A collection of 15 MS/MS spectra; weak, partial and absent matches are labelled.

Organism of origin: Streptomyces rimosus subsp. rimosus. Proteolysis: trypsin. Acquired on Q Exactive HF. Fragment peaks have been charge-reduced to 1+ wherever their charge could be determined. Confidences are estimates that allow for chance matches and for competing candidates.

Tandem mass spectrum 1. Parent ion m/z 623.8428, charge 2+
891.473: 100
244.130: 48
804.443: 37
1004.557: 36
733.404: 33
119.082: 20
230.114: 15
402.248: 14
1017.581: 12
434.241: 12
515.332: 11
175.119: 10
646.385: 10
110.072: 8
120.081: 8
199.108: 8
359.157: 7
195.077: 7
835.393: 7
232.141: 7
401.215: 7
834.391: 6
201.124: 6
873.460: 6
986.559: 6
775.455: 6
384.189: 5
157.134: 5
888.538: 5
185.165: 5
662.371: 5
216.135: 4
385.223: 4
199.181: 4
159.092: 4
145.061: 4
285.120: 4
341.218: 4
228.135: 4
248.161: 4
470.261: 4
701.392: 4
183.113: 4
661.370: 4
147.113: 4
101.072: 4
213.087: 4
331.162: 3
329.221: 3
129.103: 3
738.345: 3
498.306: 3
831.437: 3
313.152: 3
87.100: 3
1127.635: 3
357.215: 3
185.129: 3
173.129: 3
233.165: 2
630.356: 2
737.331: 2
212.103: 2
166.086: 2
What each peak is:
m/z 175.119: y1 +R
m/z 662.371: y5
m/z 775.455: y6 +L
m/z 1004.557: y8 +TQ
m/z 831.437: b7
m/z 986.559: y8-H2O
m/z 101.072: imm. Q
Assignment: EITQLVM[+15.9949]QLR (long shot); or TQELINIWTK selected as M+1 (long shot)
Different peptides fit this precursor.

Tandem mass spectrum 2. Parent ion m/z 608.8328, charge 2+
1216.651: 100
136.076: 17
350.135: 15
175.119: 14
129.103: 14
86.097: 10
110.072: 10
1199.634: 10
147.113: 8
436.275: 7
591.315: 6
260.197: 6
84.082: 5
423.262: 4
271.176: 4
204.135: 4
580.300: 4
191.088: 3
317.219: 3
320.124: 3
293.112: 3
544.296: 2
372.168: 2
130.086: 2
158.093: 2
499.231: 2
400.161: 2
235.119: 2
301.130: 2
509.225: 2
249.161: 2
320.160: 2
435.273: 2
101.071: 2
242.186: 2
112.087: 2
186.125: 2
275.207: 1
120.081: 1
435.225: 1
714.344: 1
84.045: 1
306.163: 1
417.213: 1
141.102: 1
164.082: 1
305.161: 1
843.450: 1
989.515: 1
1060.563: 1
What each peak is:
m/z 175.119: y1 +R
m/z 989.515: y9
m/z 1060.563: y10 +A
m/z 843.450: b8
m/z 158.093: y1-NH3
m/z 1216.651: precursor
m/z 84.045: imm. Q-NH3
m/z 86.097: imm. L/I
m/z 101.071: imm. Q
m/z 112.087: imm. R-NH3
Assignment: RATMGNVIAQR (likely)

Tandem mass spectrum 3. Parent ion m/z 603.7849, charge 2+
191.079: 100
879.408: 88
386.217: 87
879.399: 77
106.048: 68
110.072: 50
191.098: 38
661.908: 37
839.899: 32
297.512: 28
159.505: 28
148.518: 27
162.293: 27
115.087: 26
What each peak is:
m/z 879.408: y7
Assignment: ETPDDLTPYR (toss-up)

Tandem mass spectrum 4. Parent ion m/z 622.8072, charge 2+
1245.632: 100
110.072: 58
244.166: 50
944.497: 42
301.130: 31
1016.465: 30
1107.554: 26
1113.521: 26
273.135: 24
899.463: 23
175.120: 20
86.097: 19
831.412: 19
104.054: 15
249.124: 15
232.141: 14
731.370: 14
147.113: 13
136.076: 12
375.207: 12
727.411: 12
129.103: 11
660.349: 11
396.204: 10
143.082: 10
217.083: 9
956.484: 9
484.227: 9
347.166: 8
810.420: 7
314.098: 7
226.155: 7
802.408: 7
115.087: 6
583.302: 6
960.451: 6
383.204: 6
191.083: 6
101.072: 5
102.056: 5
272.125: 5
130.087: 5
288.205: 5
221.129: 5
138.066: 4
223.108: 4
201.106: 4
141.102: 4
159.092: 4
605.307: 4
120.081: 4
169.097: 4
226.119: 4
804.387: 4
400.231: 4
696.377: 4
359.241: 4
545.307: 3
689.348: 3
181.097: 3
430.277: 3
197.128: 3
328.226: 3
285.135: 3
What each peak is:
m/z 175.120: y1 +R
m/z 400.231: y3 +PQ
m/z 660.349: y5 +PY
m/z 831.412: y7 +GN
m/z 944.497: y8 +L
m/z 1107.554: y9 +Y
m/z 301.130: b2 +HY
m/z 383.204: y3-NH3
m/z 396.204: b3-H2O
m/z 273.135: a2
m/z 86.097: imm. L/I
m/z 101.072: imm. Q
m/z 110.072: imm. H
m/z 136.076: imm. Y
Assignment: HYLGNPYPQR (likely)

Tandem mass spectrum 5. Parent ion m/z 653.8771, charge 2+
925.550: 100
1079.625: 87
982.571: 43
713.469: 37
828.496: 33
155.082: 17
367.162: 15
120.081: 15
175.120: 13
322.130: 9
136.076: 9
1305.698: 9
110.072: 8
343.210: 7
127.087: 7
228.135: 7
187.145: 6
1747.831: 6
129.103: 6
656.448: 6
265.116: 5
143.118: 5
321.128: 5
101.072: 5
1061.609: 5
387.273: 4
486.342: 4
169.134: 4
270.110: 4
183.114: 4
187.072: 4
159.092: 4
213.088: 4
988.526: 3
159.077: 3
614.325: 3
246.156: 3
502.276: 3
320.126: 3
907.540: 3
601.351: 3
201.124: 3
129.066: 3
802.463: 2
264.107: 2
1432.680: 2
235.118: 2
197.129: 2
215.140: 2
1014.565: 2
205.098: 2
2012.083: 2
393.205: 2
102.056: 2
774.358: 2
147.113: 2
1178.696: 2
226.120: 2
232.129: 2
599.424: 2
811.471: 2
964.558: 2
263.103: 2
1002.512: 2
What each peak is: none made
Assignment: unassigned

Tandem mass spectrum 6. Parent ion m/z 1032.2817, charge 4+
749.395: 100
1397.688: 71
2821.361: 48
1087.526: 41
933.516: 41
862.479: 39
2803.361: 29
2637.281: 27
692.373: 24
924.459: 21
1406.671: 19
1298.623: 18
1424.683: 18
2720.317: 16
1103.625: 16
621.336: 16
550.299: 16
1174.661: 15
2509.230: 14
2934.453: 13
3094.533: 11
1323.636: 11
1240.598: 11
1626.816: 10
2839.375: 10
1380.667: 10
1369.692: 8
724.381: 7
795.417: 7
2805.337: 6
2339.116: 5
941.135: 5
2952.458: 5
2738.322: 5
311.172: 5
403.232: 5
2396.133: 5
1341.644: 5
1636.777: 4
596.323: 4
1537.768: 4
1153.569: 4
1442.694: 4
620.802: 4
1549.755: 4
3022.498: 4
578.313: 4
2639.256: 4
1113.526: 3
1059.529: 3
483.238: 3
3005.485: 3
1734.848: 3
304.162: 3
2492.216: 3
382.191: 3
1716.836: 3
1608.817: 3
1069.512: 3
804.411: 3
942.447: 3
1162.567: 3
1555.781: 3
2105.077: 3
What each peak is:
m/z 304.162: y2 +ER
m/z 403.232: y3 +V
m/z 550.299: y4 +F
m/z 621.336: y5 +A
m/z 311.172: y5++
m/z 692.373: y6 +A
m/z 749.395: y7 +G
m/z 862.479: y8 +L
m/z 933.516: y9 +A
m/z 1103.625: y11 +AV
m/z 1174.661: y12 +A
m/z 382.191: b3 +MIH
m/z 483.238: b4 +T
m/z 596.323: b5 +L
m/z 724.381: b6 +Q
m/z 795.417: b7 +A
m/z 924.459: b8 +E
m/z 1087.526: b9 +Y
m/z 1298.623: b11 +PN
m/z 1397.688: b12 +V
m/z 804.411: b14++ +PI
m/z 2339.116: b21
m/z 2396.133: b22 +G
m/z 2509.230: b23 +L
m/z 2637.281: b24 +Q
m/z 2738.322: b25 +T
m/z 2839.375: b26 +T
m/z 2952.458: b27 +L
m/z 3094.533: b29 +AA
m/z 578.313: b5-H2O
m/z 1069.512: b9-H2O
m/z 1380.667: b12-NH3
m/z 2720.317: b25-H2O
m/z 2821.361: b26-H2O
m/z 2934.453: b27-H2O
m/z 3005.485: b28-H2O
m/z 1059.529: a9
m/z 1369.692: a12
Assignment: MIHTLQAEYPNVPIGYSGHETGLQTTLAAVALGAAFVER (near certain)
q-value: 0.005
From protein: N,N'-diacetyllegionaminic acid synthase (legI, A0ABY3Z0E1)
Residues: 198-236

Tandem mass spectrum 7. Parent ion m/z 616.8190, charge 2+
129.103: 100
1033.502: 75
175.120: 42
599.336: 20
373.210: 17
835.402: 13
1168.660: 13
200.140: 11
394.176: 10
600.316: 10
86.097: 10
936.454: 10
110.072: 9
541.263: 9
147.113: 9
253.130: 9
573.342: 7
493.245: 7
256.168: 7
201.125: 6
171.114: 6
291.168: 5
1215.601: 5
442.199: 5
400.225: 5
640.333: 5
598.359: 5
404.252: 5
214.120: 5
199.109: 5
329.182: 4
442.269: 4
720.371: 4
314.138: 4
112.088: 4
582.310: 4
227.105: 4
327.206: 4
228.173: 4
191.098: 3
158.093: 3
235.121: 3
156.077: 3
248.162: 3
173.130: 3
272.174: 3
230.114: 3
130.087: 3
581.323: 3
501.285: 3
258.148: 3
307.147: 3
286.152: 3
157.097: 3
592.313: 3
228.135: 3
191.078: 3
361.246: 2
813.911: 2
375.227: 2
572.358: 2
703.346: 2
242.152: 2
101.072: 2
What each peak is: none made
Assignment: unknown

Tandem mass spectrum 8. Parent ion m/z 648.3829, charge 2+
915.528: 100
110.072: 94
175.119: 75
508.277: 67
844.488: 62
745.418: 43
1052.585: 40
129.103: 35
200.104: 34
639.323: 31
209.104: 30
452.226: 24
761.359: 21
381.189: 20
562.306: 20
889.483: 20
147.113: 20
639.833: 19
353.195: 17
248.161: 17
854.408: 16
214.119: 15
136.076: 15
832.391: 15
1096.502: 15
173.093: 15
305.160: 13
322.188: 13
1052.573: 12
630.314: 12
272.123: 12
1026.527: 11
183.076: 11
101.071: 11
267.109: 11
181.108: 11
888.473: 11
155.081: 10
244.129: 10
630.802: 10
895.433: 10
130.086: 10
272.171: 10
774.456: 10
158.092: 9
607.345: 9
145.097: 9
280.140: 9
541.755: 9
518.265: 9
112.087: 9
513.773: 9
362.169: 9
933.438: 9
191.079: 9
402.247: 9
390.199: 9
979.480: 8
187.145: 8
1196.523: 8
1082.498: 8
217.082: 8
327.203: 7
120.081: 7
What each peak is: none made
Assignment: unknown

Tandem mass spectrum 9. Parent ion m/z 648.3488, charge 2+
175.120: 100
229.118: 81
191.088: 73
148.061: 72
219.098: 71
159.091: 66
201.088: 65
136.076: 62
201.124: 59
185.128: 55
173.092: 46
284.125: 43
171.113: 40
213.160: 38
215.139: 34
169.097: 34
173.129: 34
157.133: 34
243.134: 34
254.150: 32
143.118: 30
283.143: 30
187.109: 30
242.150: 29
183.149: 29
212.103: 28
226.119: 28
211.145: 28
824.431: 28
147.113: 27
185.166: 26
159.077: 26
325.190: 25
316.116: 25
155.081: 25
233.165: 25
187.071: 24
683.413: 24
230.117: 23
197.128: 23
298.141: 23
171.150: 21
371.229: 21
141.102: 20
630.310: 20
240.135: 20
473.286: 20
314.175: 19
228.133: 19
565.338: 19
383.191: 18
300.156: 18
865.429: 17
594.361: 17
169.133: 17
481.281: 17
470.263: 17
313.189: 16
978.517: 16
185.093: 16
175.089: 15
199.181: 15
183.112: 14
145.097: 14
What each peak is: none made
Assignment: unassigned

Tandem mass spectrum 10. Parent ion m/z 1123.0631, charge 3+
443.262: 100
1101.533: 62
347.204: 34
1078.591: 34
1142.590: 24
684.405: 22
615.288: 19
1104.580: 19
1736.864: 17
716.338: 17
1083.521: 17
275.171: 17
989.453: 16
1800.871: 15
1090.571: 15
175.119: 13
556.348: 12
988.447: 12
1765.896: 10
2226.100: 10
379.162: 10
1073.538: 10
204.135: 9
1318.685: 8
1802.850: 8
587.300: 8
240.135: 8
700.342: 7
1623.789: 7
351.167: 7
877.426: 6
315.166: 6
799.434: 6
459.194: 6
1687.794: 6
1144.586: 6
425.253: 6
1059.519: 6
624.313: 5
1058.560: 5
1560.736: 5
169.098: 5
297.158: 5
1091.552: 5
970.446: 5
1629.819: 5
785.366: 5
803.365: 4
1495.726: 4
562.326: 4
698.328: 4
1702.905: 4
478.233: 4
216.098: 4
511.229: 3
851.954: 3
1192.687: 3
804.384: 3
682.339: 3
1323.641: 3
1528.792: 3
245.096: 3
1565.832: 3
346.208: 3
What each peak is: none made
Assignment: no confident match

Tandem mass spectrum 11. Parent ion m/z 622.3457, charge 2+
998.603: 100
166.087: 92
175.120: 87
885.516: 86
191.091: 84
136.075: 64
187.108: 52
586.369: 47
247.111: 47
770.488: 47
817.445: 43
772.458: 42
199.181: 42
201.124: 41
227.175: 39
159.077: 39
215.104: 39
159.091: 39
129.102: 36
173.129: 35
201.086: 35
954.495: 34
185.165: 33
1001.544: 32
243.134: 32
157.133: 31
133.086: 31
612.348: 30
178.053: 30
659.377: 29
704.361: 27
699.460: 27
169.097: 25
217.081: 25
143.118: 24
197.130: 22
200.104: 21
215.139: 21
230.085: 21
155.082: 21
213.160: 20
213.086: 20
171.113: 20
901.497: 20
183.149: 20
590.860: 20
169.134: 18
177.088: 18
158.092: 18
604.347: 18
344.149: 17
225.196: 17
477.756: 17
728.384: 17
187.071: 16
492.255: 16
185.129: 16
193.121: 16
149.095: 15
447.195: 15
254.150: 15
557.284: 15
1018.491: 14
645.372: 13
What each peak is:
m/z 175.120: y1 +R
m/z 659.377: y5
m/z 772.458: y6 +I
m/z 159.077: b2 +TG
m/z 158.092: y1-NH3
Assignment: TGEALIIELER (toss-up)

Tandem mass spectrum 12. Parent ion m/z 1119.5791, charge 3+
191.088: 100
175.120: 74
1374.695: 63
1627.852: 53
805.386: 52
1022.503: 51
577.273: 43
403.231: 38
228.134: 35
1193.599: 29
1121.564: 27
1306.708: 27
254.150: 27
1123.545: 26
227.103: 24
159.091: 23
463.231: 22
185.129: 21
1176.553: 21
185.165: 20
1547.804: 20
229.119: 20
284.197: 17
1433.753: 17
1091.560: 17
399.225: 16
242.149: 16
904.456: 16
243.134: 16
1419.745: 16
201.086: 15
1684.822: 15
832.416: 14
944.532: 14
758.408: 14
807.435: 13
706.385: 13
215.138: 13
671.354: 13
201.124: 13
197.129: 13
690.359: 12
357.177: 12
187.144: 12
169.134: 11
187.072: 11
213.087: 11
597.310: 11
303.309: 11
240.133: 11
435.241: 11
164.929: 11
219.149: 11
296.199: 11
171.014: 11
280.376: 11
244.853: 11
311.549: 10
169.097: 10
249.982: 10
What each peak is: none made
Assignment: no confident match

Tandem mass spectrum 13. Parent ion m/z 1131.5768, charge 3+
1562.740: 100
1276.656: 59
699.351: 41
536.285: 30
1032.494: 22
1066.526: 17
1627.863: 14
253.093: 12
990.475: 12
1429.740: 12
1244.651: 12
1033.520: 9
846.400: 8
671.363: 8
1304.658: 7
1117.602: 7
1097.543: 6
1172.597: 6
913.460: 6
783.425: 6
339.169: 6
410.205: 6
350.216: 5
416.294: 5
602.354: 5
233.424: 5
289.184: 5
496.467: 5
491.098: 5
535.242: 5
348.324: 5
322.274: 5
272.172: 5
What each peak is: none made
Assignment: not identified

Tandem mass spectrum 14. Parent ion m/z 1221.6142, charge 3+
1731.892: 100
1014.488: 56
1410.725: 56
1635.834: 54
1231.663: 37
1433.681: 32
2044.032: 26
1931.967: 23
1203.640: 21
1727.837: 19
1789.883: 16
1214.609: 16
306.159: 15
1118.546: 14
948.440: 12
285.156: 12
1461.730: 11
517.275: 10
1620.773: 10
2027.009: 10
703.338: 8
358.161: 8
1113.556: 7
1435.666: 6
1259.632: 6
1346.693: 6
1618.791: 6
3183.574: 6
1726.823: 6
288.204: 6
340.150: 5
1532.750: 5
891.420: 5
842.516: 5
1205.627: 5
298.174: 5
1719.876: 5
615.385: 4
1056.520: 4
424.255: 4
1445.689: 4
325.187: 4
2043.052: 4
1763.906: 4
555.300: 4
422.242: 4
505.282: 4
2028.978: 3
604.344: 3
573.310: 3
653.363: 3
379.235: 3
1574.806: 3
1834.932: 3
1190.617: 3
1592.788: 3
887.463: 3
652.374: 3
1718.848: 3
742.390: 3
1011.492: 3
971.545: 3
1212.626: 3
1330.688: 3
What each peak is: none made
Assignment: no peptide assigned

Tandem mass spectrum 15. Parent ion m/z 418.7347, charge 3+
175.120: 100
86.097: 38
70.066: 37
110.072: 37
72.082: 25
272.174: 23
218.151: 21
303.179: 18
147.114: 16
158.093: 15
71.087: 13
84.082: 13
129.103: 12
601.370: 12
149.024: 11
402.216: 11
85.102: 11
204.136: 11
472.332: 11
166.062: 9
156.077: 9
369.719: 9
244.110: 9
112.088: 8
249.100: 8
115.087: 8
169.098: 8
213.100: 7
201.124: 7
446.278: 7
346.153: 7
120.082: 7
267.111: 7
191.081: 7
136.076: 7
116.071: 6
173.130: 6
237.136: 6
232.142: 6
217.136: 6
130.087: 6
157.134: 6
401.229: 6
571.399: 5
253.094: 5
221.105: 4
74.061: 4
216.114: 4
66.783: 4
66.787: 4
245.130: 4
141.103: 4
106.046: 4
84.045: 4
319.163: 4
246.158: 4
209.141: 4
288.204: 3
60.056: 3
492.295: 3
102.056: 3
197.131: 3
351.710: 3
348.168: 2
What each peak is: none made
Assignment: unassigned